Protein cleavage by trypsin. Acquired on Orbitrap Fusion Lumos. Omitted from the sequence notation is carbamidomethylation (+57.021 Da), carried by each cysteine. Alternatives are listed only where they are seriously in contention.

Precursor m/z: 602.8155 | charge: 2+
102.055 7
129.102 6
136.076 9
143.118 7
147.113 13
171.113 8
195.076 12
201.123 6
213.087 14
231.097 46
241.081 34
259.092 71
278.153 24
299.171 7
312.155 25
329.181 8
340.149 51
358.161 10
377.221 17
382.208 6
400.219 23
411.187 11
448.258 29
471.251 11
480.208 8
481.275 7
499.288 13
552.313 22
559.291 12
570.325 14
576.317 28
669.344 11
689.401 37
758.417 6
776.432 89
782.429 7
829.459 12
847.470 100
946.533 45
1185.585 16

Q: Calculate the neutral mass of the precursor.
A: The expression (m/z − 1.00728) × 2 evaluates to 1203.616 Da.

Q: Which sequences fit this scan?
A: EEVASLQAVMK, firm

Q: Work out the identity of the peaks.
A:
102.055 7 a1
129.102 6 y1-H2O
136.076 9 none
143.118 7 int VA-CO
147.113 13 y1
171.113 8 int VA
195.076 12 none
201.123 6 int SL
213.087 14 none
231.097 46 a2
241.081 34 b2-H2O
259.092 71 b2
278.153 24 y2
299.171 7 int QAV
312.155 25 none
329.181 8 int SLQ
340.149 51 b3-H2O
358.161 10 b3
377.221 17 y3
382.208 6 none
400.219 23 int ASLQ
411.187 11 b4-H2O
448.258 29 y4
471.251 11 none
480.208 8 none
481.275 7 none
499.288 13 none
552.313 22 none
559.291 12 y5-NH3
570.325 14 none
576.317 28 y5
669.344 11 none
689.401 37 y6
758.417 6 y7-H2O
776.432 89 y7
782.429 7 none
829.459 12 y8-H2O
847.470 100 y8
946.533 45 y9
1185.585 16 none

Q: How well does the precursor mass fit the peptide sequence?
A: m/z calculated: 602.8157. Resulting error: -0.4 ppm.